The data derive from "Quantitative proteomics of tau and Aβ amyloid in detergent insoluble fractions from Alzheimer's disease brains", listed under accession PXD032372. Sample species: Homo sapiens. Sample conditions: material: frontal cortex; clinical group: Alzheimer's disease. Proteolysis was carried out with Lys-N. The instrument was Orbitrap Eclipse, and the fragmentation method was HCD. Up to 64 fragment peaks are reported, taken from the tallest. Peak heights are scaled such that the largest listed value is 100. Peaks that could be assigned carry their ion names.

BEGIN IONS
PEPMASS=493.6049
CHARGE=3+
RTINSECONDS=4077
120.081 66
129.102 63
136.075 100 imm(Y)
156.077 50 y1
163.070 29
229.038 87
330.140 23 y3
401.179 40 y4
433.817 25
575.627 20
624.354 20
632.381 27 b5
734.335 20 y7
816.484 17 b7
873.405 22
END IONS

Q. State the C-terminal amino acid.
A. Histidine (H).

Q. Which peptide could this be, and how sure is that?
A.
1. KVIQYLAYVASSH - 0.99

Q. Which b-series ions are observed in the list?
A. b5 and b7.

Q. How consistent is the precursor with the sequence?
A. The error is 0.0 ppm relative to the theoretical m/z of 493.6049.

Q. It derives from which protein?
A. Myosin-9 (MYH9, P35579), residues 186 to 198.